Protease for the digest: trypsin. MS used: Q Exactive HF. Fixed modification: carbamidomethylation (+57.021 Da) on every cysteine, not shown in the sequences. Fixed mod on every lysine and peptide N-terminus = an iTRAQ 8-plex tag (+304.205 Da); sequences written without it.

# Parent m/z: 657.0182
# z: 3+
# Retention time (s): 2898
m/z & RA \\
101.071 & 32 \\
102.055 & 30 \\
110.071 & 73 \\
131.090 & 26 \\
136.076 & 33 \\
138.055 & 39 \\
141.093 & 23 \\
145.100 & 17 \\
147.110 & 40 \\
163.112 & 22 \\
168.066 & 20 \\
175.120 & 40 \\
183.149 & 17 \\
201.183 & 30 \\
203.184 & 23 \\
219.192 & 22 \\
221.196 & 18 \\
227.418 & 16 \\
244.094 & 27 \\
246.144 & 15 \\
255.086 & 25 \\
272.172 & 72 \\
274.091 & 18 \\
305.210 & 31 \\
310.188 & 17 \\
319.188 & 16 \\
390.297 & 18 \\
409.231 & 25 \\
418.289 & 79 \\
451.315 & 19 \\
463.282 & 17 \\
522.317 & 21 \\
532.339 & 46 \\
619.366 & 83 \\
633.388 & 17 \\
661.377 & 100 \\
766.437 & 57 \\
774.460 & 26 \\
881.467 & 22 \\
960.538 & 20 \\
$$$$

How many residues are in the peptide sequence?
It has 14 residues.

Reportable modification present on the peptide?
Modifications to report: none.

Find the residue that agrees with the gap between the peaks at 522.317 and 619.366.
Gap 97.049: proline (P), residue mass 97.053.

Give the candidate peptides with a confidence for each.
LNELADQDFPLHPR
Match probability: 99%

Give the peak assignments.
101.07: imm(Q) | 102.06: imm(E) | 110.07: imm(H) | 175.12: y1 | 244.09: NE internal | 272.17: y2 | 310.19: y5^2 | 390.30: a1 | 409.23: y3 | 418.29: b1 | 522.32: y4 | 532.34: b2 | 619.37: y5 | 633.39: a3 | 661.38: b3 | 766.44: y6 | 774.46: b4 | 881.47: y7 | 960.54: b6

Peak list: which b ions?
b1, b2, b3, b4 and b6.

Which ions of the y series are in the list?
y1, y2, y3, y4, y5, y6 and y7.

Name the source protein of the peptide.
RING-type E3 ubiquitin transferase (A0A8C2R0X2), residues 308 to 321; the same sequence is also encoded elsewhere (other genes: 5).